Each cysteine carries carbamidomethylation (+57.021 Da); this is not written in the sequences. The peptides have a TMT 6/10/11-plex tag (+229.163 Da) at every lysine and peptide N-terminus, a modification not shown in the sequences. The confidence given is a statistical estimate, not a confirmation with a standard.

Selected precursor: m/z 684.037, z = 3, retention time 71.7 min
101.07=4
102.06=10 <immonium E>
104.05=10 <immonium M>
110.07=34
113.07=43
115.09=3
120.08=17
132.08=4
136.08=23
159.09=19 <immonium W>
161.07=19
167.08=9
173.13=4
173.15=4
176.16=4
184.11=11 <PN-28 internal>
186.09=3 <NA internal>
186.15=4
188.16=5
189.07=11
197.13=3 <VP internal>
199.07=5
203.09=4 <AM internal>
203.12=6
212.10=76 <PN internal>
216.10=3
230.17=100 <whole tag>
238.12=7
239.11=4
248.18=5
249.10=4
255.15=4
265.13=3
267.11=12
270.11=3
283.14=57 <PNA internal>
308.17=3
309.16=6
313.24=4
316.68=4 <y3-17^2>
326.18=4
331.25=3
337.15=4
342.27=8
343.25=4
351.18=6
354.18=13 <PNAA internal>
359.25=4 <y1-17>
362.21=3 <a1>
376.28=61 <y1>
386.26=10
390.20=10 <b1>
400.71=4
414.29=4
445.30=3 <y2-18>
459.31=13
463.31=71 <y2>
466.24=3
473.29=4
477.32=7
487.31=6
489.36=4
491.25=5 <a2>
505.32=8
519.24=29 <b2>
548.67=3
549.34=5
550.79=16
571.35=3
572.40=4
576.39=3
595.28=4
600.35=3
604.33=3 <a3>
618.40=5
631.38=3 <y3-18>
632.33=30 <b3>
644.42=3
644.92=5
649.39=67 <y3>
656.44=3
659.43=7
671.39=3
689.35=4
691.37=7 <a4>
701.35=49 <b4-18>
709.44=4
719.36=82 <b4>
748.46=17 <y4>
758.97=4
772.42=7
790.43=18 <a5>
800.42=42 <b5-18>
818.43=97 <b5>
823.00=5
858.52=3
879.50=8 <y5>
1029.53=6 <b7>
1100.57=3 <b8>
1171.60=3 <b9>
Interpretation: CELSVPNAAMVWSK
Match probability: 0.99
Runners-up: none
Modified residues: only the fixed ones | Molecular formula: C85[13C]8H150N20[15N]2O25S2 | Calculated mass: 2049.0793 Da | Intensity explained: 68% | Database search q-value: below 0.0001 | Protein match: Obscurin (Obscn, A2AAJ9) | Organism: Mus musculus | Observed mass: 2049.089 Da | Stretches of unproven order: P6-N7

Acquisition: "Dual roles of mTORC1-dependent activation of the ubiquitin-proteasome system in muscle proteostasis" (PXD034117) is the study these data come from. This one is from Mus musculus. Recorded for this sample: material: skeletal muscle. The protease used was trypsin. Instrument = Q Exactive HF.